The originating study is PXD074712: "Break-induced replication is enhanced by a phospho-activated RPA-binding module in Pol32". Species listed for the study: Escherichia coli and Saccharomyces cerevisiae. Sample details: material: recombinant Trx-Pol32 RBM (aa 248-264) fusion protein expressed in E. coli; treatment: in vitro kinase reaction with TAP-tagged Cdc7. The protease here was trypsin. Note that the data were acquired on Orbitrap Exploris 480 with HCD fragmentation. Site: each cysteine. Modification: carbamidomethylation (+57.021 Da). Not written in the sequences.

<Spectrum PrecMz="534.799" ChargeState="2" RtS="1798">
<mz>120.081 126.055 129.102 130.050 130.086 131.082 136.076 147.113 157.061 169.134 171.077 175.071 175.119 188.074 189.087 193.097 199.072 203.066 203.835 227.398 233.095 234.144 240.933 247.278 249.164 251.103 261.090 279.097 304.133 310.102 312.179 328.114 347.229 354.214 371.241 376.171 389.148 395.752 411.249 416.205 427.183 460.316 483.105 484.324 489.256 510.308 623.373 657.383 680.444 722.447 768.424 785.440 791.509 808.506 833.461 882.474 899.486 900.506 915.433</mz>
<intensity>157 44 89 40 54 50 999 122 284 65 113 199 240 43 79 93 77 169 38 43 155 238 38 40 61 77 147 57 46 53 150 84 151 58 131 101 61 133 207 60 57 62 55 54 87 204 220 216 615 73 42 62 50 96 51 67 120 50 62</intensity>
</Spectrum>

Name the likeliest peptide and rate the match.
{"MEQPVIPVR": 0.98}

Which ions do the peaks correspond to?
175.119  y1
233.095  a2
261.090  b2
354.214  y3-NH3
371.241  y3
389.148  b3
484.324  y4
680.444  y6
808.506  y7

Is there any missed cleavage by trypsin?
Zero.

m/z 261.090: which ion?
Identity of m/z 261.090: b2 - the first 2 residues (ME), charge 1+.

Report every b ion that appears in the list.
b2 and b3.